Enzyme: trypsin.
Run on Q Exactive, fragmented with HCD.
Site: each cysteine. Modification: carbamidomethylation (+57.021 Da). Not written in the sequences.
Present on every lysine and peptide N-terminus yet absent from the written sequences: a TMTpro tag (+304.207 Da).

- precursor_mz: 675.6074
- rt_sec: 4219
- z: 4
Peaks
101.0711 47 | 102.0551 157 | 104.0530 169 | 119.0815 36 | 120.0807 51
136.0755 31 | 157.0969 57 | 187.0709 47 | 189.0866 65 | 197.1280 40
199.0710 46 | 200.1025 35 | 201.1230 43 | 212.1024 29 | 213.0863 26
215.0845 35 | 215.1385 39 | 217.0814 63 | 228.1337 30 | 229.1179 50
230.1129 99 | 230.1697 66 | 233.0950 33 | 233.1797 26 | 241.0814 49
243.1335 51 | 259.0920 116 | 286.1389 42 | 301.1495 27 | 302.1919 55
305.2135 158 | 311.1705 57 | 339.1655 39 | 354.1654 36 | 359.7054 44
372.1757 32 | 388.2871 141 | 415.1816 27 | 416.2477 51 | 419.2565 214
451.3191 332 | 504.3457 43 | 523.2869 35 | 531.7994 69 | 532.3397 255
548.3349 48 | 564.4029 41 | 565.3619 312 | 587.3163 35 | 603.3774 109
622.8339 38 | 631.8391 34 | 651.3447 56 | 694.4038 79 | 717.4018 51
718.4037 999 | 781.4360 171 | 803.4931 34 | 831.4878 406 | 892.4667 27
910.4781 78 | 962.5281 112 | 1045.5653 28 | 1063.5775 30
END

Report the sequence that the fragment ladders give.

The precursor has m/z 675.6074 and charge 4+, which gives a neutral mass of 2698.400 Da.

Start at 19.018 (water plus a proton) and follow the y series from the C-terminus:
y1 451.3191: +432.3013 = K(+304.21)
y2 565.3619: +114.0428 = N
y3 694.4038: +129.0419 = E
y4 781.4360: +87.0322 = S
y5 910.4781: +129.0421 = E
The whole peptide (MH+) lies 1788.93 above the last y ion, matching unidentified residues

The b ions, taken from the N-terminus, build up from a proton (1.007):
b1 419.2565: +418.2492 = N with the terminal +304.21
b2 532.3397: +113.0832 = L/I
b3 603.3774: +71.0377 = A
b4 718.4037: +115.0263 = D
b5 831.4878: +113.0841 = L/I
b6 962.5281: +131.0403 = M
b7 1063.5775: +101.0494 = T

Given the precursor mass, the b ion at 1063.5775 and the y ion at 910.4781 break bonds that are 726.36 apart: unidentified residues

What the steps support is NLADLMT[gap 726.36]ESENK; they leave the rest open. L stands for leucine or isoleucine, which have the same mass.

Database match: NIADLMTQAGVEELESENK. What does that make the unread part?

Gap 726.36 -> QAGVEEL (726.355)
The peptide's calculated mass is 2698.398 Da.

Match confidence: confident, 99%
Peak labels:
immonium Q 101.0711
immonium E 102.0551
immonium M 104.0530
int. GV 157.0969
int. AD 187.0709
int. ES-CO 189.0866
int. ES-H2O 199.0710
int. QA 200.1025
int. DL-CO 201.1230
int. TQ-H2O 212.1024
int. MT-H2O 215.0845
int. EL-CO 215.1385
int. ES 217.0814
int. AGV 228.1337
int. DL 229.1179
int. TQ 230.1129
int. MT 233.0950
int. EE-H2O 241.0814
int. EL 243.1335
int. EE 259.0920
int. GVE 286.1389
int. TQA 301.1495
whole tag 305.2135
int. EEL-H2O 354.1654
int. EEL 372.1757
int. GVEE 415.1816
b1 419.2565
y1 451.3191
a2 504.3457
b2 532.3397
y2-NH3 548.3349
y2 565.3619
b3 603.3774
y3 694.4038
b4 718.4037
y4 781.4360
a5 803.4931
b5 831.4878
y5-H2O 892.4667
y5 910.4781
b6 962.5281
b7-H2O 1045.5653
b7 1063.5775